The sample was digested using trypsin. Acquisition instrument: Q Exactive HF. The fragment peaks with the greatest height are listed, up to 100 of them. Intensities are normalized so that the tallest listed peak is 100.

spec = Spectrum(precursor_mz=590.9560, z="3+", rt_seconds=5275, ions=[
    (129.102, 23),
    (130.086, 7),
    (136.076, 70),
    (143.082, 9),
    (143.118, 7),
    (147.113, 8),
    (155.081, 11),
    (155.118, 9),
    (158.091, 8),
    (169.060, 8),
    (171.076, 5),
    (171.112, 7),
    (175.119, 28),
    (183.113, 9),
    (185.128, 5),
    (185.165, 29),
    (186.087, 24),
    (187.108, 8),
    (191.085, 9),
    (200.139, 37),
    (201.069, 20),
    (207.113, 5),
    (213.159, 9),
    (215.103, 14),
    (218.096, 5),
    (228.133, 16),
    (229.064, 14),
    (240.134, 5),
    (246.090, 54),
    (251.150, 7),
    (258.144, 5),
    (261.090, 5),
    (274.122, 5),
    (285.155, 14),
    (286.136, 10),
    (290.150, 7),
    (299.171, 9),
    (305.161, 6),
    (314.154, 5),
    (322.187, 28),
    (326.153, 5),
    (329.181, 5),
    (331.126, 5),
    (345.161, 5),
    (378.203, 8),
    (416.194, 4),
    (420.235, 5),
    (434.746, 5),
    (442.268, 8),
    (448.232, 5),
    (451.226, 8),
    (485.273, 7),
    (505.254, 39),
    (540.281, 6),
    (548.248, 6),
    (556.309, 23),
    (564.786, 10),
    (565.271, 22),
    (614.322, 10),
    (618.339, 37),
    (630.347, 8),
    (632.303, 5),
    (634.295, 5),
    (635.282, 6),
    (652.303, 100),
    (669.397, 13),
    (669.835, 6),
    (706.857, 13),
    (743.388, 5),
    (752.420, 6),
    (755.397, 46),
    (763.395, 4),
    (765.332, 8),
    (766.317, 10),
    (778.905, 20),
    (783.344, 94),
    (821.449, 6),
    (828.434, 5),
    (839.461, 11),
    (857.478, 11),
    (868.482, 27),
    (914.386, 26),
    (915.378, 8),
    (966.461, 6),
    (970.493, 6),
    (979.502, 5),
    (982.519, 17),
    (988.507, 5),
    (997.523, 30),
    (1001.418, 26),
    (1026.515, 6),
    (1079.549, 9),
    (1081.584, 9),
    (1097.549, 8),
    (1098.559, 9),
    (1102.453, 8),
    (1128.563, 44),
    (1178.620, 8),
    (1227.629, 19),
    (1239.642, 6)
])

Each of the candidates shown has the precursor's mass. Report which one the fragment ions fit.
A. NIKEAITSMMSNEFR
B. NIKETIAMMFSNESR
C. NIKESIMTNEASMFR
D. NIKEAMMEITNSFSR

The answer is NIKEAITSMMSNEFR, option A.

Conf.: 0.99
What each peak is: y_1-17 158.09, y_1 175.12, a_2 200.14, b_2 228.13, y_2-17 305.16, y_2 322.19, int. KEA 329.18, int. SNE 331.13, b_8-18^2+ 420.24, int. IKEA 442.27, y_3 451.23, b_4 485.27, y_4-17 548.25, b_5 556.31, y_4 565.27, y_5-18 634.30, y_5-17 635.28, y_5 652.30, b_6 669.40, b_7-18 752.42, y_6-18 765.33, y_6-17 766.32, y_6 783.34, b_8-18 839.46, b_8 857.48, y_7 914.39, b_9-18 970.49, b_9 988.51, y_8 1001.42, y_9 1102.45
Another precursor seems to contribute: MNIGQVMELHLGMAAR/3 at m/z 590.97, with b_2 246.09, b_4 416.19, y_4 448.23, y_5 505.25, y_6 618.34, y_7 755.40, y_8 868.48, y_9 997.52, y_10 1128.56, y_11 1227.63